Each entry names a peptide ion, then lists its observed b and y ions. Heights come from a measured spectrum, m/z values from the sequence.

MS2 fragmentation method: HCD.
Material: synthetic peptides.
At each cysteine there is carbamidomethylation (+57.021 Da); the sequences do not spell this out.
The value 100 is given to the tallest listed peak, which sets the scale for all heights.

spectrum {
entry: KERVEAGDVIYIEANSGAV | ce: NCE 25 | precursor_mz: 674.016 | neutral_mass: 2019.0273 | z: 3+
#m/z RA annotation
118.086 72.75 y1
189.123 49.39 y2
246.145 100.00 y3
333.177 8.74 y4
443.225 13.26 b8(2+)
492.759 21.25 b9(2+)
549.301 27.32 b10(2+)
630.833 25.46 b11(2+)
642.357 28.05 b5
687.375 25.76 b12(2+)
751.896 28.74 b13(2+)
787.415 37.01 b14(2+)
844.436 18.57 b15(2+)
887.952 17.88 b16(2+)
916.463 32.47 b17(2+)
951.981 50.39 b18(2+)
}

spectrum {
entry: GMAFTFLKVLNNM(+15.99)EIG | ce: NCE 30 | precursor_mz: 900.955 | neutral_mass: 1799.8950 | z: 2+
#m/z RA annotation
189.069 50.24 b2
189.123 25.85 y2
260.106 100.00 b3
407.175 14.70 b4
508.222 22.75 b5
655.291 13.78 b6
668.858 17.08 b12(2+)
742.375 23.82 b13(2+)
768.375 32.18 b7
896.470 12.87 b8
995.538 62.40 b9
1033.535 15.39 y9
1108.622 64.06 b10
1146.619 19.47 y10
1222.665 18.12 b11
1394.735 12.06 y12
1612.786 8.13 b14
}

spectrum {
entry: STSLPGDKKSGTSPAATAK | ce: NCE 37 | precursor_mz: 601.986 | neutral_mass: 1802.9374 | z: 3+
#m/z RA annotation
147.113 14.48 y1
189.087 2.94 b2
218.150 12.43 y2
276.119 14.11 b3
279.666 4.28 y6(2+)
319.198 14.11 y3
390.235 6.95 y4
558.325 16.42 y6
573.828 12.87 y12(2+)
631.341 2.95 y13(2+)
645.357 6.96 y7
659.852 13.73 y14(2+)
708.378 100.00 y15(2+)
746.404 3.60 y8
764.920 7.45 y16(2+)
803.426 12.72 y9
890.458 36.01 y10
1018.553 17.60 y11
}

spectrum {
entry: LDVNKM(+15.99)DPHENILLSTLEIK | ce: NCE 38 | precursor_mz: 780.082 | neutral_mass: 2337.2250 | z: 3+
#m/z RA annotation
147.113 100.00 y1
229.118 68.80 b2
260.197 91.60 y2
328.187 15.65 b3
389.239 18.08 y3
442.230 15.71 b4
502.324 11.58 y4
570.325 4.95 b5
603.371 12.89 y5
655.296 56.20 b11(2+)
690.403 36.16 y6
705.404 26.22 y12(2+)
711.838 28.59 b12(2+)
753.930 19.78 y13(2+)
768.380 77.54 b13(2+)
803.487 31.69 y7
832.387 62.40 b7
916.571 29.39 y8
929.440 5.72 b8
1143.698 16.74 y10
1272.741 14.83 y11
}

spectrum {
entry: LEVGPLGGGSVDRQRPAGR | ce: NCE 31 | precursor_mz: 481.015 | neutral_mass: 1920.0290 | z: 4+
#m/z RA annotation
175.119 4.93 y1
243.134 38.92 b2
399.224 1.66 b4
400.230 3.14 y4
420.749 9.08 y7(2+)
438.232 10.94 y13(3+)
475.927 7.31 y14(3+)
508.278 43.46 y15(3+)
527.285 91.85 y16(3+)
560.308 100.00 y17(3+)
603.322 22.28 y18(3+)
628.334 4.46 y12(2+)
656.845 7.74 y13(2+)
713.387 4.86 y14(2+)
790.424 3.52 y16(2+)
}

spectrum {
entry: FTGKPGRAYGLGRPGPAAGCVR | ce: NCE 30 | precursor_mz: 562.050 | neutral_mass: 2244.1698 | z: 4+
#m/z RA annotation
175.119 1.75 y1
249.123 7.12 b2
365.687 1.10 y7(2+)
372.711 0.71 b7(2+)
408.230 0.52 b8(2+)
434.240 1.43 b4
442.724 0.68 y9(2+)
454.586 0.58 b13(3+)
489.761 0.58 b9(2+)
491.239 1.40 y4
505.944 0.50 b15(3+)
520.775 1.92 y10(2+)
538.295 0.55 b16(3+)
549.285 1.90 y11(2+)
553.295 5.24 y16(3+)
572.302 2.58 y17(3+)
604.653 100.00 y18(3+)
604.660 100.00 b19(3+)
633.314 0.57 y6
634.338 3.91 y13(2+)
647.351 6.32 y19(3+)
658.004 0.94 b20(3+)
666.359 88.96 y20(3+)
681.375 0.74 b13(2+)
700.041 29.37 y21(3+)
715.870 0.92 y14(2+)
751.388 1.56 y15(2+)
884.441 2.14 y9
}

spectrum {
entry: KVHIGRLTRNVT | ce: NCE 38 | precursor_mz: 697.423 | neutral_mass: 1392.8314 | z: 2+
#m/z RA annotation
110.071 100.00 Imm-H
120.066 14.72 y1
228.171 12.15 b2
365.230 50.06 b3
458.770 8.28 y8(2+)
478.314 22.96 b4
489.278 7.91 y4
515.312 9.60 y9(2+)
531.338 54.90 b9(2+)
583.841 29.38 y10(2+)
588.360 77.45 b10(2+)
590.326 10.15 y5
633.375 17.71 y11(2+)
637.894 24.14 b11(2+)
691.436 8.91 b6
703.410 21.69 y6
905.568 6.96 b8
916.532 8.46 y8
}

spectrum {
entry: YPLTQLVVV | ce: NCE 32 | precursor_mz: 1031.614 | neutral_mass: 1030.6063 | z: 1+
#m/z RA annotation
217.155 4.57 y2
261.123 30.20 b2
374.207 24.68 b3
475.255 29.20 b4
603.314 69.53 b5
716.398 100.00 b6
815.466 71.48 b7
868.550 4.26 y8
914.535 25.42 b8
}

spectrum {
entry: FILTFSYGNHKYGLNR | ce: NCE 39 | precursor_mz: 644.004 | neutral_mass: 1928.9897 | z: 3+
#m/z RA annotation
175.119 86.72 y1
261.160 69.19 b2
289.162 13.35 y2
402.246 8.76 y3
444.246 8.92 y7(2+)
459.267 46.17 y4
501.267 8.01 y8(2+)
529.778 11.50 y9(2+)
611.310 28.15 y10(2+)
622.331 100.00 y5
654.826 26.73 y11(2+)
728.360 23.54 y12(2+)
750.426 68.99 y6
778.884 22.09 y13(2+)
887.485 35.79 y7
1001.528 14.33 y8
1058.549 44.58 y9
1221.612 22.69 y10
1308.644 26.93 y11
1455.713 9.06 y12
}

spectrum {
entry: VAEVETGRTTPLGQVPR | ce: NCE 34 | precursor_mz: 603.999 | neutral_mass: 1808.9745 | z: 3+
#m/z RA annotation
171.113 45.95 b2
175.119 2.78 y1
272.172 8.82 y2
300.155 25.98 b3
371.240 5.76 y3
383.732 7.56 y7(2+)
399.224 2.14 b4
421.722 0.46 b8(2+)
434.256 0.55 y8(2+)
499.299 2.25 y4
528.266 0.50 b5
556.320 21.73 y5
562.830 0.69 y10(2+)
591.341 11.92 y11(2+)
629.314 0.78 b6
641.865 43.19 y12(2+)
669.404 6.76 y6
706.386 74.17 y13(2+)
755.920 73.93 y14(2+)
766.457 28.32 y7
820.442 100.00 y15(2+)
842.437 0.45 b8
855.960 70.41 y16(2+)
867.505 3.31 y8
943.484 0.59 b9
968.552 5.55 y9
1044.532 3.26 b10
1141.585 1.19 b11
1439.749 0.93 b14
}

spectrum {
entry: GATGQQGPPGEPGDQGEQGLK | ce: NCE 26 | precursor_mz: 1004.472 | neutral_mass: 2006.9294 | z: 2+
#m/z RA annotation
129.066 0.20 b2
147.113 3.19 y1
230.114 2.16 b3
260.197 1.68 y2
287.135 4.93 b4
317.218 7.24 y3
415.194 9.67 b5
445.277 6.15 y4
543.252 15.42 b6
574.320 1.59 y5
600.274 17.11 b7
631.341 7.86 y6
697.326 3.12 b8
704.839 28.49 y14(2+)
733.350 7.50 y15(2+)
759.400 13.17 y7
794.379 1.69 b9
797.379 9.77 y16(2+)
851.401 2.69 b10
861.408 3.18 y17(2+)
874.427 2.49 y8
889.919 6.29 y18(2+)
931.448 5.26 y9
940.443 11.06 y19(2+)
980.443 36.55 b11
1028.501 100.00 y10
1134.517 0.52 b13
1157.543 5.32 y11
1214.565 7.49 y12
1249.544 4.41 b14
1311.618 15.17 y13
1377.603 2.70 b15
1408.670 48.75 y14
1465.692 44.53 y15
1563.667 2.39 b17
1593.750 4.04 y16
1691.726 1.44 b18
1748.747 0.49 b19
1861.831 0.53 b20
}

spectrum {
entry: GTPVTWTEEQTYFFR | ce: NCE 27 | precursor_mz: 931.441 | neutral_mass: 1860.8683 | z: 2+
#m/z RA annotation
159.076 2.73 b2
175.119 7.29 y1
256.129 10.13 b3
322.187 11.61 y2
355.198 15.28 b4
456.245 19.48 b5
469.256 19.13 y3
610.783 0.30 y9(2+)
632.319 12.81 y4
642.325 5.79 b6
703.822 2.49 y10(2+)
733.367 12.76 y5
743.372 3.04 b7
754.346 5.54 y11(2+)
803.880 0.42 y12(2+)
852.407 100.00 y13(2+)
861.425 15.21 y6
872.415 1.23 b8
902.931 1.23 y14(2+)
990.468 20.35 y7
1001.457 1.25 b9
1119.510 28.22 y8
1129.516 0.88 b10
1220.558 57.18 y9
1230.564 0.89 b11
1393.627 0.44 b12
1406.638 41.80 y10
1507.685 49.73 y11
1606.754 4.87 y12
1703.806 2.95 y13
}

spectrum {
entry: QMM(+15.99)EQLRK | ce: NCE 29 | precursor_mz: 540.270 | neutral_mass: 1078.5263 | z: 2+
#m/z RA annotation
147.113 49.49 y1
303.214 15.84 y2
410.721 17.32 y6(2+)
416.298 27.73 y3
467.218 100.00 b7(2+)
544.357 47.27 y4
673.399 50.93 y5
820.435 30.91 y6
}

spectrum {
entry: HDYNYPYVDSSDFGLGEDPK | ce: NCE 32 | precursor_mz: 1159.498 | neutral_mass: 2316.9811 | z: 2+
#m/z RA annotation
147.113 10.80 y1
244.166 100.00 y2
253.093 52.49 b2
359.193 4.91 y3
416.156 14.34 b3
488.235 1.54 y4
530.199 35.23 b4
545.257 11.66 y5
658.341 3.73 y6
693.263 49.66 b5
715.362 11.22 y7
790.315 2.96 b6
813.370 1.03 y15(2+)
862.430 12.55 y8
894.902 0.96 y16(2+)
953.379 6.40 b7
977.457 2.23 y9
1052.447 6.93 b8
1064.490 2.48 y10
1151.521 9.98 y11
1167.474 5.24 b9
1266.548 7.34 y12
1365.617 4.35 y13
1456.565 3.59 b12
1528.680 2.11 y14
1603.634 1.28 b13
1625.733 17.48 y15
1660.655 1.52 b14
1773.739 1.25 b15
1788.796 1.49 y16
1902.839 1.08 y17
}